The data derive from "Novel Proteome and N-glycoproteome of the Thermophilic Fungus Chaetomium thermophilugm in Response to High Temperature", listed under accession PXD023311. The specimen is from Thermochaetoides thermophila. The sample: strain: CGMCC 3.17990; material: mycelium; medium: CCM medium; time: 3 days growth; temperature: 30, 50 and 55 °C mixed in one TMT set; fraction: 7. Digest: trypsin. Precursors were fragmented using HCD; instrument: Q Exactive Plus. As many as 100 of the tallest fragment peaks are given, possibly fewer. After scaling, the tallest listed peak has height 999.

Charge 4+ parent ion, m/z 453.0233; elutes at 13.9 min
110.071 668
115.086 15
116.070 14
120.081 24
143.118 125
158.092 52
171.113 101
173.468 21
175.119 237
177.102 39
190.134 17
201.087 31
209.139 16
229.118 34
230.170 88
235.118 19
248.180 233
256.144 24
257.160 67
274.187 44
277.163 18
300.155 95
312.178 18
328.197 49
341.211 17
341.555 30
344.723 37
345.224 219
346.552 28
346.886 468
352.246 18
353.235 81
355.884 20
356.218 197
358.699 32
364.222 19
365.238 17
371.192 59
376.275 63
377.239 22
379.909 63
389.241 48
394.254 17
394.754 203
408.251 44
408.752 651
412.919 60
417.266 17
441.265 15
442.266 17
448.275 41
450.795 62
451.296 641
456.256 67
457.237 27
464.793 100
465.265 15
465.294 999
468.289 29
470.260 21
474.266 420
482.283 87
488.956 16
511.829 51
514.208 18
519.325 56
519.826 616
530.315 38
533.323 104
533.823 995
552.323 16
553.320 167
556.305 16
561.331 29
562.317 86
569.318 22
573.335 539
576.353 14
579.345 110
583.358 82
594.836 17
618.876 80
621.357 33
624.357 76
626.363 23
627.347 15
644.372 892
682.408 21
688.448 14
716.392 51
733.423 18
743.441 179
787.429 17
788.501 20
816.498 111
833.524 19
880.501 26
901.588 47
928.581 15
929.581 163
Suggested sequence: unassigned
Precursor neutral mass: 1808.064 Da